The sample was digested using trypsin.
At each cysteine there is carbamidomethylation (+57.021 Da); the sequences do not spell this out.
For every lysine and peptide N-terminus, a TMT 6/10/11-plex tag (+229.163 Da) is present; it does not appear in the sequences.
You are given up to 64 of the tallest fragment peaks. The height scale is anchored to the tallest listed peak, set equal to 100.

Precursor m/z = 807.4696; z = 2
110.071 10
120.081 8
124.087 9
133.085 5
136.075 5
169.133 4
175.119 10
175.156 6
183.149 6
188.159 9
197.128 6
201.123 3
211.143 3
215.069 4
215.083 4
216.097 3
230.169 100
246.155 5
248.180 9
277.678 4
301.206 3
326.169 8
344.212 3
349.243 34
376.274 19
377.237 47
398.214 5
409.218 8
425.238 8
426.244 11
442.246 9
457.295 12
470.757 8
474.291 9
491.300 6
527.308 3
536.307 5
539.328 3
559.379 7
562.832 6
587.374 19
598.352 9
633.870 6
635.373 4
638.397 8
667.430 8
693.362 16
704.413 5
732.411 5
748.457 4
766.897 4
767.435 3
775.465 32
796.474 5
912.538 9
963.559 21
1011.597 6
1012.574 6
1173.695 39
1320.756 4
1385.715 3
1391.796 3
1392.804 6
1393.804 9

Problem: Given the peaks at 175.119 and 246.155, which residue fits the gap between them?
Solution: Between the peaks lies a gap of 71.036, matching alanine (A), for which the residue mass is 71.037.

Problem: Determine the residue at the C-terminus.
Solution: R (arginine).

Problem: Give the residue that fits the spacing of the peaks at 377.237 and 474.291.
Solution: The two peaks differ by 97.054; this matches proline (P), residue mass 97.053.

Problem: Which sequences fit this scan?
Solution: FPLPVEVIPM[+15.9949]AR (0.99)

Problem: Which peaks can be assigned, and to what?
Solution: {"120.081": "imm(F)", "175.119": "y1", "230.169": "tag ion", "246.155": "y2", "326.169": "int(PVE)", "349.243": "a1", "377.237": "b1", "425.238": "int(PVEV)", "426.244": "y4-CH4SO", "474.291": "b2", "536.307": "int(PLPVE)", "539.328": "y5-CH4SO", "559.379": "a3", "587.374": "b3", "635.373": "int(PLPVEV)", "638.397": "y6-CH4SO", "767.435": "y7-CH4SO", "775.465": "precursor-CH4SO 2+", "912.538": "b6", "963.559": "y9-CH4SO", "1011.597": "b7", "1173.695": "y11-CH4SO"}

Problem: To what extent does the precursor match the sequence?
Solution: The computed m/z is 807.4680; the error is therefore +2.0 ppm.